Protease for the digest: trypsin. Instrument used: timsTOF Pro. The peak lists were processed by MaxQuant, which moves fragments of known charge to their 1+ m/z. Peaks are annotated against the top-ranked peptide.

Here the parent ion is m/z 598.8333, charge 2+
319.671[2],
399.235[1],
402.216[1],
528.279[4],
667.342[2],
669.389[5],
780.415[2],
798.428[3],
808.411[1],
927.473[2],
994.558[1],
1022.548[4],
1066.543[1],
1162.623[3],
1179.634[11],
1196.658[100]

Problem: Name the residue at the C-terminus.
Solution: R = arginine.

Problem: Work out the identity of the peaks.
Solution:
- 1196.658: p
- 669.389: y5
- 1022.548: b8
- 528.279: b4
- 798.428: y6
- 927.473: y7
- 780.415: y6-18
- 399.235: b3
- 402.216: y3-17
- 994.558: a8
- 1066.543: y8-17

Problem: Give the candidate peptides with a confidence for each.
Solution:
1. LREEHILMR | 99%

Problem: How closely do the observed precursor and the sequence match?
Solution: Calculated m/z: 598.8321; error: +2.1 ppm.

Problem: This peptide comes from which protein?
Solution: Inositol 1,4,5-triphosphate receptor associated 1 (IRAG1, Q9Y6F6), residues 446 to 454.

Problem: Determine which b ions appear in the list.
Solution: b3, b4 and b8.